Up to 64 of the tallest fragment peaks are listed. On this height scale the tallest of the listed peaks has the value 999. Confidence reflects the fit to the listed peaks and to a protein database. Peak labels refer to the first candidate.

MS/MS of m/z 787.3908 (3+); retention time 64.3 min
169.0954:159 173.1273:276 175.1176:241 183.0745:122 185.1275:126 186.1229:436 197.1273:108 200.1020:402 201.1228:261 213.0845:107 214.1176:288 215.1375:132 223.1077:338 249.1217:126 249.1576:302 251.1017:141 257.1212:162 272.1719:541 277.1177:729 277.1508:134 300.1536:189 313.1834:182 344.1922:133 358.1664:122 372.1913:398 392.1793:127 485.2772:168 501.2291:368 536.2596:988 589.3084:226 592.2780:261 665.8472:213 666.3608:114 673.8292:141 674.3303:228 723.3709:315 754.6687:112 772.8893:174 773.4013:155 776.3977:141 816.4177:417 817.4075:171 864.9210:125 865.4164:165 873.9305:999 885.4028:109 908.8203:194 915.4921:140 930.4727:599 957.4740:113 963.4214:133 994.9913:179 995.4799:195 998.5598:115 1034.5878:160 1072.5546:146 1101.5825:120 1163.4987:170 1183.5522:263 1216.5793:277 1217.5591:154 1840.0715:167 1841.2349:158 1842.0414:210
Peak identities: 915.4921 (y(8)), 665.8472 (y(12)++), 723.3709 (y(13)++ +D), 816.4177 (y(15)++ +SV), 873.9305 (y(16)++ +D), 930.4727 (y(17)++ +I), 994.9913 (y(18)++ +E), 372.1913 (b(3) +[-17.0265]-QLF), 501.2291 (b(4) +E), 485.2772 (y(4)-NH3), 864.9210 (y(16)-H2O++), 865.4164 (y(16)-NH3++), 197.1273 (a(2)), 344.1922 (a(3))
Best hit: [-17.0265]-QLFEIDSVDTEGKGDIQQARK, probability 90%
Modifications: cyclisation to pyroglutamate on the N-terminus
Formula: C101H162N28O37
Calculated monoisotopic mass: 2359.1656 Da
Precursor mass error: -6.3 ppm
Intensity explained: 28%
Protein: BAG family molecular chaperone regulator 5 (BAG5, Q9UL15)
Residues: 49-69
Taxon: Homo sapiens
Neutral mass: 2359.151 Da
Order taken from the database: Q1-F3, S7-V8, T10-K13, G14-K21

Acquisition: Sample from Homo sapiens. The protease used was trypsin. These are HCD spectra acquired on Q Exactive HF-X.